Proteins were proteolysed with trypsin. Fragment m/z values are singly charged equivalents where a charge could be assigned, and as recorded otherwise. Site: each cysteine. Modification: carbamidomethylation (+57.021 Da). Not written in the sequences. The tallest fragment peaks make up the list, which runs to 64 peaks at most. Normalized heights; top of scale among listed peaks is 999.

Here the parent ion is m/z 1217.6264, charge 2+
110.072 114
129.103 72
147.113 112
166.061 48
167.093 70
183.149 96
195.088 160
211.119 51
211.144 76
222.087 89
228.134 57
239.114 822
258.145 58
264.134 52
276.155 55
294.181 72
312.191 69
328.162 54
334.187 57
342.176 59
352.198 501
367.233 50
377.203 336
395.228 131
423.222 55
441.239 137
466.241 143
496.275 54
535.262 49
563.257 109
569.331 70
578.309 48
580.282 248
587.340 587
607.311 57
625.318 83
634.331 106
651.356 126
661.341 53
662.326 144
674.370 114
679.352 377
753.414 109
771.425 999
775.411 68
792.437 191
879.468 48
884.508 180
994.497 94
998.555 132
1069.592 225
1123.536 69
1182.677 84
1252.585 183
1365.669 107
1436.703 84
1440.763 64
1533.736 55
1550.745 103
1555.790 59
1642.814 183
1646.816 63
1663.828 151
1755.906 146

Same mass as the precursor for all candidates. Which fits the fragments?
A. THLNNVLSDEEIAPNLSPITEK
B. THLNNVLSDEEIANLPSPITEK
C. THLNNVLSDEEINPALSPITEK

The answer is B. b and y ions matched to peaks: 25 for A, 28 for B and 22 for C.

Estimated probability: 99%
Peak annotations:
ion	m/z
y7	771.425
b2	239.114
y5	587.340
b3	352.198
b6	679.352
y3	377.203
b5	580.282
y10	1069.592
b7	792.437
b11	1252.585
y15	1642.814
y8	884.508
b15	1663.828
y16	1755.906
b6-17	662.326
b4	466.241
y9	998.555
int LPSP	395.228
a6	651.356
y6	674.370
immonium H	110.072
y1	147.113
b5-17	563.257
y7-18	753.414
b12	1365.669
b14	1550.745
int LP-28	183.149
b9	994.497
b13	1436.703
y11	1182.677
int PSPITE	625.318
int LP	211.144
y1-18	129.103
int PIT-18	294.181
y5-18	569.331
int PIT	312.191
b10	1123.536
b7-17	775.411
y13	1440.763
b15-17	1646.816
int LNN	342.176
y14	1555.790
y2-18	258.145
b3-18	334.187
int LN	228.134
y2	276.155
int NNV	328.162
int PSPIT	496.275
b6-18	661.341
a2	211.119
b8	879.468